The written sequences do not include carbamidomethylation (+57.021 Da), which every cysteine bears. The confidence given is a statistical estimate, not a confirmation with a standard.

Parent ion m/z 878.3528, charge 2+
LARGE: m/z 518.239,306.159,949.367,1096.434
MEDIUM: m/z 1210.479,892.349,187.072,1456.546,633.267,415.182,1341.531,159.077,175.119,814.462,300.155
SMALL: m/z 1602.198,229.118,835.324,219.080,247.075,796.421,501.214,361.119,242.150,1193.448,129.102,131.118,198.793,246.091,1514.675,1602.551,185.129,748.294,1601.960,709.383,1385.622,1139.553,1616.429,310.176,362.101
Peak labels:
175.119	y1
306.159	y2
518.239	y4
633.267	y5
748.294	y6
835.324	y7
892.349	y8
949.367	y9
1096.434	y10
1210.479	y11
1341.531	y12
1456.546	y13
187.072	b2
300.155	b3
415.182	b4
501.214	y4-NH3
1193.448	y11-NH3
159.077	a2
185.129	internal AI
219.080	internal DM-CO
229.118	internal ID
246.091	internal MN
247.075	internal DM
361.119	internal DMN
Matches:
  DAIDMNFGGSDDPDMR - 99%
Molecular formula: C70H106N20O29S2; Precursor mass error: +2.0 ppm; Share of listed intensity explained: 87%; Bond coverage: 13 of 15; Order not shown by the fragments: D1-A2, P13-D14

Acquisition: Species sampled: Schistosoma mansoni. Recorded for this sample: material: esophageal fragment; time: adult, 45 days after mouse infection. Proteolysis was carried out with trypsin.